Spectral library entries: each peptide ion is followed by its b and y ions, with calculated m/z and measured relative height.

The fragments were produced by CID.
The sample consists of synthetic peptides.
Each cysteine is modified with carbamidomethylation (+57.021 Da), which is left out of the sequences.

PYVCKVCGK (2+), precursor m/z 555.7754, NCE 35
204.134 [0.046] <y(2)>
232.120 [0.061] <y(4)++>
261.123 [0.411] <b(2)>
296.168 [0.151] <y(5)++>
360.192 [0.066] <b(3)>
364.165 [0.063] <y(3)>
374.197 [0.124] <b(6)++>
376.183 [0.089] <y(6)++>
454.212 [0.238] <b(7)++>
463.233 [0.263] <y(4)>
507.249 [1.000] <y(8)++>
520.222 [0.327] <b(4)>
591.328 [0.055] <y(5)>
648.317 [0.182] <b(5)>
747.386 [0.078] <b(6)>
751.359 [0.065] <y(6)>
850.427 [0.733] <y(7)>
907.416 [0.029] <b(7)>
964.438 [0.540] <b(8)>
1013.491 [0.499] <y(8)>

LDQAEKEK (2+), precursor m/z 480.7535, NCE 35
147.113 [0.149] <y(1)>
229.118 [0.149] <b(2)>
267.150 [0.020] <y(4)++>
276.155 [0.081] <y(2)>
357.177 [0.322] <b(3)>
366.698 [0.520] <y(6)++>
404.250 [0.177] <y(3)>
407.701 [1.000] <b(7)++>
428.214 [0.266] <b(4)>
533.293 [0.418] <y(4)>
557.257 [0.259] <b(5)>
604.330 [0.267] <y(5)>
685.352 [0.074] <b(6)>
732.389 [0.273] <y(6)>
814.394 [0.489] <b(7)>
847.416 [0.075] <y(7)>

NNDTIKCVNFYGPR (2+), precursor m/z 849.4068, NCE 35
272.172 [0.018] <y(2)>
329.193 [0.079] <y(3)>
344.120 [0.045] <b(3)>
445.168 [0.112] <b(4)>
473.227 [0.004] <b(8)++>
492.257 [0.114] <y(4)>
530.248 [0.025] <b(9)++>
558.252 [0.041] <b(5)>
570.785 [0.086] <y(9)++>
603.782 [0.008] <b(10)++>
627.327 [0.036] <y(10)++>
639.325 [0.121] <y(5)>
677.850 [0.201] <y(11)++>
685.314 [0.014] <b(11)++>
686.347 [0.013] <b(6)>
713.825 [0.062] <b(12)++>
735.364 [0.203] <y(12)++>
753.368 [0.358] <y(6)>
762.351 [0.015] <b(13)++>
792.385 [0.113] <y(13)++>
852.436 [0.034] <y(7)>
945.446 [0.052] <b(8)>
1012.467 [1.000] <y(8)>
1059.489 [0.030] <b(9)>
1140.562 [0.756] <y(9)>
1206.557 [0.027] <b(10)>
1253.646 [0.173] <y(10)>
1354.694 [0.071] <y(11)>
1369.620 [0.033] <b(11)>
1426.642 [0.017] <b(12)>
1469.721 [0.034] <y(12)>
1523.695 [0.011] <b(13)>

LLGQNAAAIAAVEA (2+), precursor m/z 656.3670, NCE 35
219.098 [0.100] <y(2)>
227.175 [0.019] <b(2)>
284.197 [0.030] <b(3)>
318.166 [0.094] <y(3)>
389.203 [0.100] <y(4)>
412.255 [0.062] <b(4)>
460.240 [0.562] <y(5)>
526.298 [0.128] <b(5)>
573.324 [0.179] <y(6)>
597.336 [0.325] <b(6)>
644.361 [0.187] <y(7)>
668.373 [0.047] <b(7)>
715.398 [0.069] <y(8)>
739.410 [0.197] <b(8)>
786.436 [0.033] <y(9)>
852.494 [1.000] <b(9)>
900.479 [0.048] <y(10)>
923.531 [0.245] <b(10)>
994.568 [0.221] <b(11)>
1028.537 [0.015] <y(11)>
1085.559 [0.022] <y(12)>
1093.636 [0.397] <b(12)>
1198.643 [0.021] <y(13)>
1222.679 [0.005] <b(13)>

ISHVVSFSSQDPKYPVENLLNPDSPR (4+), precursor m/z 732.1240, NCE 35
219.129 [0.003] <b(4)++>
272.172 [0.012] <y(2)>
286.145 [0.072] <y(5)++>
312.179 [0.002] <b(6)++>
338.182 [0.014] <b(3)>
343.167 [0.055] <y(6)++>
359.204 [0.054] <y(3)>
385.713 [0.010] <b(7)++>
399.709 [0.021] <y(7)++>
429.229 [0.004] <b(8)++>
437.251 [0.011] <b(4)>
456.251 [0.011] <y(8)++>
471.577 [0.011] <b(13)+++>
474.231 [0.026] <y(4)>
513.272 [0.028] <y(9)++>
536.319 [0.059] <b(5)>
536.775 [0.059] <b(10)++>
547.958 [0.008] <y(14)+++>
558.282 [0.049] <b(15)+++>
571.283 [0.522] <y(5)>
577.794 [0.023] <y(10)++>
580.309 [0.017] <y(15)+++>
591.305 [0.021] <b(16)+++>
594.288 [0.084] <b(11)++>
618.651 [0.033] <y(16)+++>
623.351 [0.027] <b(6)>
627.328 [0.021] <y(11)++>
634.320 [0.065] <b(17)+++>
661.337 [0.055] <y(17)+++>
672.334 [0.493] <b(18)+++>
675.854 [0.059] <y(12)++>
685.326 [0.552] <y(6)>
690.348 [0.014] <y(18)+++>
710.029 [1.000] <b(19)+++>
719.359 [0.032] <y(19)+++>
747.723 [0.236] <b(20)+++>
768.382 [0.016] <y(20)+++>
770.420 [0.037] <b(7)>
785.737 [0.341] <b(21)+++>
788.394 [0.103] <b(14)++>
797.392 [0.010] <y(21)+++>
798.410 [0.308] <y(7)>
818.088 [0.039] <b(22)+++>
821.433 [0.016] <y(14)++>
830.415 [0.017] <y(22)+++>
836.920 [0.015] <b(15)++>
857.452 [0.027] <b(8)>
863.438 [0.012] <y(23)+++>
869.960 [0.031] <y(15)++>
885.441 [0.043] <b(24)+++>
886.454 [0.169] <b(16)++>
909.124 [0.035] <y(24)+++>
911.495 [0.026] <y(8)>
917.792 [0.003] <b(25)+++>
927.473 [0.012] <y(16)++>
938.135 [0.006] <y(25)+++>
944.484 [0.024] <b(9)>
950.976 [0.161] <b(17)++>
991.503 [0.024] <y(17)++>
1007.997 [0.863] <b(18)++>
1025.537 [0.019] <y(9)>
1035.019 [0.010] <y(18)++>
1064.539 [0.395] <b(19)++>
1072.542 [0.013] <b(10)>
1121.081 [0.126] <b(20)++>
1154.580 [0.009] <y(10)>
1178.103 [0.136] <b(21)++>
1187.569 [0.041] <b(11)>
1284.142 [0.004] <b(23)++>
1284.622 [0.004] <b(12)>
1294.653 [0.007] <y(23)++>
1350.701 [0.006] <y(12)>